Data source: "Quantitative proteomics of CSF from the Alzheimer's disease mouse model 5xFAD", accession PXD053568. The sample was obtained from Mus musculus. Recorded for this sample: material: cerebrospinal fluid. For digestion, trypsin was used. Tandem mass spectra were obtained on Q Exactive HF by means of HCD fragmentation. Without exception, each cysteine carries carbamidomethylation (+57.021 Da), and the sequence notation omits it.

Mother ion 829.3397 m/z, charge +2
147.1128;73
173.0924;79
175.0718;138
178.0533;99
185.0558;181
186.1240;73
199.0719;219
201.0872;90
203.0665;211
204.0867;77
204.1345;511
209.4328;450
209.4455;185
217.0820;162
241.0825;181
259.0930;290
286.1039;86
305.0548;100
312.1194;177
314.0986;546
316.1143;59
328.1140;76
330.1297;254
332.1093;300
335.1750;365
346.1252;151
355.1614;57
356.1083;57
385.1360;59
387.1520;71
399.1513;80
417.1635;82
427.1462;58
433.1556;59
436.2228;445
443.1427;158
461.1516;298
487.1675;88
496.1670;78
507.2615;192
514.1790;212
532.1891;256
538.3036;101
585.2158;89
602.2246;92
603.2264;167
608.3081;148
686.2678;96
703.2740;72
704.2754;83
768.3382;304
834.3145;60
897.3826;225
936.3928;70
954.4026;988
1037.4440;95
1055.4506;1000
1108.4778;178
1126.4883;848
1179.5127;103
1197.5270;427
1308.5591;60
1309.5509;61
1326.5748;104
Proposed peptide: DSEEAATGECTATMGK (99%)
Modifications: only the fixed ones
Chemical formula: C63H104N18O30S2
Calculated mass: 1656.6607 Da
Error: +2.5 ppm
Explained intensity: 85%
Measured neutral mass: 1656.665 Da
Residues whose order the peaks leave open: D1-S2
Matched peaks: 147.1128 y1, 204.1345 y2, 335.1750 y3, 436.2228 y4, 507.2615 y5, 608.3081 y6, 768.3382 y7, 897.3826 y8, 954.4026 y9, 1055.4506 y10, 1126.4883 y11, 1197.5270 y12, 1326.5748 y13, 203.0665 b2, 332.1093 b3, 461.1516 b4, 532.1891 b5, 603.2264 b6, 704.2754 b7, 186.1240 y2-H2O, 936.3928 y9-H2O, 1037.4440 y10-H2O, 1108.4778 y11-H2O, 1179.5127 y12-H2O, 1308.5591 y13-H2O, 1309.5509 y13-NH3, 185.0558 b2-H2O, 314.0986 b3-H2O, 443.1427 b4-H2O, 514.1790 b5-H2O, 585.2158 b6-H2O, 686.2678 b7-H2O, 175.0718 a2, 433.1556 a4, 173.0924 int AT, 199.0719 int SE-H2O, 201.0872 int EA, 217.0820 int SE, 241.0825 int EE-H2O, 259.0930 int EE, 312.1194 int EEA-H2O, 328.1140 int SEE-H2O, 330.1297 int EEA, 346.1252 int SEE, 417.1635 int SEEA